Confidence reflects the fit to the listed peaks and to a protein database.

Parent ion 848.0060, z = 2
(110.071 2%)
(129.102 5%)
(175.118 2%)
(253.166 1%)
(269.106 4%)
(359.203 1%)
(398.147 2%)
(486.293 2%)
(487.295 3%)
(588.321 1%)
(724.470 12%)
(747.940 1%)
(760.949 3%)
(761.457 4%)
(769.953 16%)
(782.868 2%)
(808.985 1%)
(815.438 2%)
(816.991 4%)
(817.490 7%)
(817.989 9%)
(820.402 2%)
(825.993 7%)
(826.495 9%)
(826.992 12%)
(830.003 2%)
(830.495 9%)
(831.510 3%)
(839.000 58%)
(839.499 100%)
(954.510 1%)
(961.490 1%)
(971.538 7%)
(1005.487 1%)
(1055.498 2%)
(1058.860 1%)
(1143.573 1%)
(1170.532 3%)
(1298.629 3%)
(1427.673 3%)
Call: LRLLIDRINQTPSR (90%)
Mods: none
Chemical formula: C73H131N25O21
Share of listed intensity explained: 61%
Cleavages seen: 4 of 13
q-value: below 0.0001
Stretches of unproven order: L1-D6, I8-T11, P12-S13
Labelled peaks:
(110.071 2%) "none"
(129.102 5%) "none"
(175.118 2%) "y1"
(253.166 1%) "b2-17"
(269.106 4%) "none"
(359.203 1%) "y3"
(398.147 2%) "none"
(486.293 2%) "none"
(487.295 3%) "none"
(588.321 1%) "none"
(724.470 12%) "b6"
(747.940 1%) "none"
(760.949 3%) "b13^2+"
(761.457 4%) "b13^2+ 13C"
(769.953 16%) "none"
(782.868 2%) "none"
(808.985 1%) "none"
(815.438 2%) "y7"
(816.991 4%) "none"
(817.490 7%) "none"
(817.989 9%) "none"
(820.402 2%) "none"
(825.993 7%) "none"
(826.495 9%) "none"
(826.992 12%) "none"
(830.003 2%) "none"
(830.495 9%) "none"
(831.510 3%) "none"
(839.000 58%) "precursor-18^2+"
(839.499 100%) "precursor-17^2+"
(954.510 1%) "y8-17"
(961.490 1%) "none"
(971.538 7%) "y8"
(1005.487 1%) "none"
(1055.498 2%) "none"
(1058.860 1%) "none"
(1143.573 1%) "none"
(1170.532 3%) "none"
(1298.629 3%) "none"
(1427.673 3%) "none"

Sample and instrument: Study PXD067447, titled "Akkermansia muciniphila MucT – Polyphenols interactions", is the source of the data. The sample analysed here came from Akkermansia muciniphila ATCC BAA-835. Sample details: strain: MucT (ATCC BAA-835); material: cells; medium: basal medium; treatment: vehicle control; time: 21 h. Enzyme: trypsin. The peptide ions were fragmented by HCD; the mass spectrometer was Orbitrap Exploris 480.